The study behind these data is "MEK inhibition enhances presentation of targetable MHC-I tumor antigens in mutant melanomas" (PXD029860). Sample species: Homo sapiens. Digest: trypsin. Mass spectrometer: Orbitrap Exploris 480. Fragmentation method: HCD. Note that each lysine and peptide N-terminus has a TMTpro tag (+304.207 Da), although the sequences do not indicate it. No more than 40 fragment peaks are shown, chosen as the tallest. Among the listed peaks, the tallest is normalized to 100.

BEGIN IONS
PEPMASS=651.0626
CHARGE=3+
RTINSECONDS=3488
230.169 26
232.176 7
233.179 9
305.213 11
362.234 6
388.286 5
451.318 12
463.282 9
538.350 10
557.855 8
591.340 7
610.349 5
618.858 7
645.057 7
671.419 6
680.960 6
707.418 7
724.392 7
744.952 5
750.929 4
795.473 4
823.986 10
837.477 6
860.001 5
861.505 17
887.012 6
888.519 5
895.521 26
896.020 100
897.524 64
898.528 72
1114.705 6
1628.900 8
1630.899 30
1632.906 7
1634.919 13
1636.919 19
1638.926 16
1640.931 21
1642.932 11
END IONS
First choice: GTFGGLGSKSK
Conf.: 0.99
PTMs: only the fixed ones
Monoisotopic mass: 1950.1720 Da
Precursor mass error: -3.1 ppm
Share of listed intensity explained: 19%
Bonds covered: 7 of 10
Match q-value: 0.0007
Source protein: Neuroblast differentiation-associated protein AHNAK (AHNAK, Q09666)
Residues: 5823-5833
Organism: Homo sapiens
Observed mass: 1950.166 Da
Marked peaks:
451.318 y1+
538.350 y2+
1114.705 y5+
557.855 y5++
671.419 y8++
744.952 y9++
795.473 y10++
362.234 b1+
463.282 b2+
610.349 b3+
724.392 b5+
837.477 b6+
707.418 b9++
750.929 b10++
645.057 prec-H2O+++
305.213 cleaved tag